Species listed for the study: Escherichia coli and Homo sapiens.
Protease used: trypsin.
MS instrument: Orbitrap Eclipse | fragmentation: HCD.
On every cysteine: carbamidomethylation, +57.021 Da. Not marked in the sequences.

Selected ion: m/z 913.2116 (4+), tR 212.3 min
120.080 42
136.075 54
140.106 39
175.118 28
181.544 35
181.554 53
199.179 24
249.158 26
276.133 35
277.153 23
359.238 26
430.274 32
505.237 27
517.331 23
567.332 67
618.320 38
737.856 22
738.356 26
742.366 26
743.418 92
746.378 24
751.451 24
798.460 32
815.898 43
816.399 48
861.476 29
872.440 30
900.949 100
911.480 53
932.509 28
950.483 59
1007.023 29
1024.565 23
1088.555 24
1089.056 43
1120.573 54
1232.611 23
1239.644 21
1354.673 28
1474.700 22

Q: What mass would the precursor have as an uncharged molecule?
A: Subtract 1.00728 from the m/z and multiply the result by 4: 3648.817 Da.

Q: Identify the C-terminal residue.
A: Arginine, symbol R.

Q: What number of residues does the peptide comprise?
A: 33 residues.

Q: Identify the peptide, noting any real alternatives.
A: FQSAAIGALQEASEAYLVGLFEDTNLCAIHAK[+56.0262]R
Confidence in the match: 0.90
Other contenders: none

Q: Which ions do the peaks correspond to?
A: 175.118 y1 | 359.238 y2 | 430.274 y3 | 567.332 y4 | 751.451 y6 | 911.480 y7 | 1024.565 y8 | 1239.644 y10 | 1354.673 y11 | 742.366 y12^2 | 815.898 y13^2 | 872.440 y14^2 | 900.949 y15^2 | 950.483 y16^2 | 1007.023 y17^2 | 1088.555 y18^2 | 276.133 b2 | 505.237 b5 | 618.320 b6 | 746.378 b8 | 1474.700 b15 | 249.158 internal YL-CO | 277.153 internal YL | 120.080 imm(F) | 136.075 imm(Y) | 816.399 y13^2 isotope | 1089.056 y18^2 isotope

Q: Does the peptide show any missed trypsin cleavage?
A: No missed cleavages.

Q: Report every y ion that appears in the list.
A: y1, y2, y3, y4, y6, y7, y8, y10, y11, y12, y13, y14, y15, y16, y17 and y18.

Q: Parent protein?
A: Histone H3.3 (H3-3A, P84243, Homo sapiens), residues 85 to 117.